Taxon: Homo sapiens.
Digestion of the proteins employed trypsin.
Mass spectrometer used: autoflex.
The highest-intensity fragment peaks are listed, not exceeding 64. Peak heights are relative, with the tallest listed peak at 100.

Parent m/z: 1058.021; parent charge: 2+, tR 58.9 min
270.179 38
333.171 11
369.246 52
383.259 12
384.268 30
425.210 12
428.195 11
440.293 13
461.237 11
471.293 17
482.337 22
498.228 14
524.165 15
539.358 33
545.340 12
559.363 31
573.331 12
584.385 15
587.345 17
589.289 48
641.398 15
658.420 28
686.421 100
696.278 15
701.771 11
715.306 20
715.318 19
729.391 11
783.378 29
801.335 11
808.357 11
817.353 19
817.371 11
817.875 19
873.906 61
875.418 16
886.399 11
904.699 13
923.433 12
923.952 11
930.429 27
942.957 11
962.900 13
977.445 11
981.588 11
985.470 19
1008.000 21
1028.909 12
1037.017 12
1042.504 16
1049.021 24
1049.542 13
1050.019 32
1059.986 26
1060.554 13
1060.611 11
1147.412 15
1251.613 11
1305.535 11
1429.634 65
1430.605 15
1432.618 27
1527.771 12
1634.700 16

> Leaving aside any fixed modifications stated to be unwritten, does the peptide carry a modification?
Yes, list carbamidomethylation on C9.

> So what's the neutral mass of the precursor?
The neutral mass is 2114.027 Da, from (m/z − 1.00728) × 2.

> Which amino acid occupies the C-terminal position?
Lysine, K.

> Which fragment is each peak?
686.421 (b7); 1429.634 (y12); 873.906 (y15++); 369.246 (b4); 589.289 (y5); 270.179 (b3); 539.358 (b6); 783.378 (y7); 930.429 (y8); 1049.021 (parent-H2O++); 482.337 (b5); 715.318 (y12++); 817.875 (y14++ isotope); 923.433 (y16++); 817.371 (y14++); 808.357 (y14-H2O++); 461.237 (y4)

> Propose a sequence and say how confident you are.
GLVVLGFPC(+57.02)NQFGHQENAK - 0.99

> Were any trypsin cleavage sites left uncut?
Missed cleavages: none.